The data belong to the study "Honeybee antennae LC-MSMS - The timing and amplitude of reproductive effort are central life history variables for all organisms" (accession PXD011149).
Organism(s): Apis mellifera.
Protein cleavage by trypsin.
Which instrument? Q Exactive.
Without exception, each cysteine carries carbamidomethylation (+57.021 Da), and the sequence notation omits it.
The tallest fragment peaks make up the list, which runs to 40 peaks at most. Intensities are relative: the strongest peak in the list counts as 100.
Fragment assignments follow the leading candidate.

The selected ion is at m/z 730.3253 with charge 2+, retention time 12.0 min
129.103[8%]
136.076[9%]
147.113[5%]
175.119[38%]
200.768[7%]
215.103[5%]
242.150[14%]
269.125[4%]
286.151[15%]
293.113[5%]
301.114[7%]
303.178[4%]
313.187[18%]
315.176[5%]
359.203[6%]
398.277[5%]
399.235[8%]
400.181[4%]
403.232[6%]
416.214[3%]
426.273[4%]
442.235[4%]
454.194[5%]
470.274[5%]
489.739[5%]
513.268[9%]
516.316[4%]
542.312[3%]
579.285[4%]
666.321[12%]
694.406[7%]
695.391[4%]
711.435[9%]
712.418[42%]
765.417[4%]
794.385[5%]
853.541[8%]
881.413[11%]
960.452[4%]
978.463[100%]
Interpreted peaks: imm. Y (136.076), y1 (175.119), b4-H2O (301.114), y3 (359.203), int(PSQS) (400.181), y9(2+) (489.739), y5 (579.285), y6 (666.321), y7 (794.385), y8 (881.413), y9-H2O (960.452), y9 (978.463)
Sequences that fit:
#1 SSSGYPSQSGYPSR (confidence 0.99)
PTMs: none; Elemental formula: C61H90N18O24; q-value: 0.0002; Species: Apis mellifera; Order taken from the database: S1-Y5, G10-Y11, P12-S13